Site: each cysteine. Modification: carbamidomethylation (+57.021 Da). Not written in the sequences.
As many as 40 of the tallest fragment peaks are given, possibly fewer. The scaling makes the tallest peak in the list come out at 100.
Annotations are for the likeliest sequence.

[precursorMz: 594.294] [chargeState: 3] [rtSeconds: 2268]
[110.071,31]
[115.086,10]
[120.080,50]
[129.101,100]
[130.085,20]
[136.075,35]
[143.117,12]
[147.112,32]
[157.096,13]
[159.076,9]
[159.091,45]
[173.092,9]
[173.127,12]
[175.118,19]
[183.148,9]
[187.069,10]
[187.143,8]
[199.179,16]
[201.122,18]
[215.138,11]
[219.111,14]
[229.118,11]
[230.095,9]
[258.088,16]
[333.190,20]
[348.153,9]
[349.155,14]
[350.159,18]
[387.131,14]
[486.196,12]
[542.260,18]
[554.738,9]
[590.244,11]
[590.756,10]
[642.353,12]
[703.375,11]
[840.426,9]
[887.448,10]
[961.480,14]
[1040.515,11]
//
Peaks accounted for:
m/z 110.071: immonium H
m/z 129.101: a2
m/z 130.085: y1-NH3
m/z 147.112: y1
m/z 157.096: b2
m/z 159.076: int AD-CO
m/z 159.091: immonium W
m/z 187.069: int AD
m/z 201.122: int EV-CO
m/z 229.118: int EV
m/z 230.095: int PC-CO
m/z 258.088: int PC
m/z 333.190: y2
m/z 387.131: int PCE
m/z 486.196: int VPCE
m/z 542.260: y14+++
m/z 703.375: y6
m/z 840.426: y7
m/z 1040.515: y9
Proposed sequence: GVPCEVVAEHADAIWK
How sure: strong
Chemical formula: C79H121N21O24S
Calculated monoisotopic mass: 1779.8614 Da
Bonds covered: 6 of 15
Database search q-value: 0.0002
Observed mass: 1779.860 Da
Order not shown by the fragments: G1-V2, P3-V7, A8-E9, A11-I14

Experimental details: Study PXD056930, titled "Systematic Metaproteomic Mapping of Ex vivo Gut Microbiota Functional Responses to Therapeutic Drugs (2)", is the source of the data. Experimental condition: organism: human gut metagenome; material: feces (ex vivo cultured gut microbiota). Proteins were proteolysed with trypsin. MS2 spectra: HCD, acquired on Orbitrap Exploris 480.